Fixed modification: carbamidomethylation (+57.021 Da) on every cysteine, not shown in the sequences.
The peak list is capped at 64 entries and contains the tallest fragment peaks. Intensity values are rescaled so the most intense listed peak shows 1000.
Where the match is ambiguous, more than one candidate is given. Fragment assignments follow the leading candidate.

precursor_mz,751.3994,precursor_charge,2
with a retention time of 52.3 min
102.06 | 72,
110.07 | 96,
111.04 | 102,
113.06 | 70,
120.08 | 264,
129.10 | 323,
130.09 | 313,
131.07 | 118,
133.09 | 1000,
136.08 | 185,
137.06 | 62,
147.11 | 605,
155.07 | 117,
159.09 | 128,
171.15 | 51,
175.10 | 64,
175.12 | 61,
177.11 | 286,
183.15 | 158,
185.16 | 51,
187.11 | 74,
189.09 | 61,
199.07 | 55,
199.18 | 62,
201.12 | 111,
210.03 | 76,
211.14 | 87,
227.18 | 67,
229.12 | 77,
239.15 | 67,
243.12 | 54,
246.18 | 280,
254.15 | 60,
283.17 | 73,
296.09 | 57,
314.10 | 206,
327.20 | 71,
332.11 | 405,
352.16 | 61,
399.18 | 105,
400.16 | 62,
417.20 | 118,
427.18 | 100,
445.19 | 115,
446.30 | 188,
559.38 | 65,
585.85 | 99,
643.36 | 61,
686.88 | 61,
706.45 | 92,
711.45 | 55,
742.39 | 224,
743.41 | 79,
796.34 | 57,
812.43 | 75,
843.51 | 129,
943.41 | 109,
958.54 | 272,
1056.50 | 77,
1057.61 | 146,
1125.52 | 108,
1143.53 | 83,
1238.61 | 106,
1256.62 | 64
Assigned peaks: 147.11 y1 +K, 246.18 y2 +V, 446.30 y4 +SL, 559.38 y5 +I, 706.45 y6 +F, 843.51 y7 +H, 958.54 y8 +D, 1057.61 y9 +V, 585.85 y10++ +L, 643.36 y11++ +D, 686.88 y12++ +S, 332.11 b3 +ESD, 445.19 b4 +L, 796.34 b7 +VDH, 943.41 b8 +F, 1056.50 b9 +I, 1143.53 b10 +S, 1256.62 b11 +L, 129.10 y1-H2O, 130.09 y1-NH3, 199.07 b2-H2O, 314.10 b3-H2O, 427.18 b4-H2O, 1125.52 b10-H2O, 1238.61 b11-H2O, 102.06 a1, 189.09 a2, 417.20 a4, 742.39 p-H2O++, 201.12 int IS, 229.12 int DL, 352.16 int VDH, 110.07 imm. H, 120.08 imm. F
Match: ESDLVDHFISLVK 99%
Modified residues: none
Calculated monoisotopic mass: 1500.7824 Da
Explained intensity: 59%
Backbone bonds with an ion: 12 of 12
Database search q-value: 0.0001
Observed mass: 1500.784 Da
Stretches of unproven order: none

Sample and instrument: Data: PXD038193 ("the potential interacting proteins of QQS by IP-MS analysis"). The biological material was derived from Arabidopsis thaliana. Digestion of the proteins employed trypsin. Fragmentation was carried out by HCD, with LTQ as the instrument.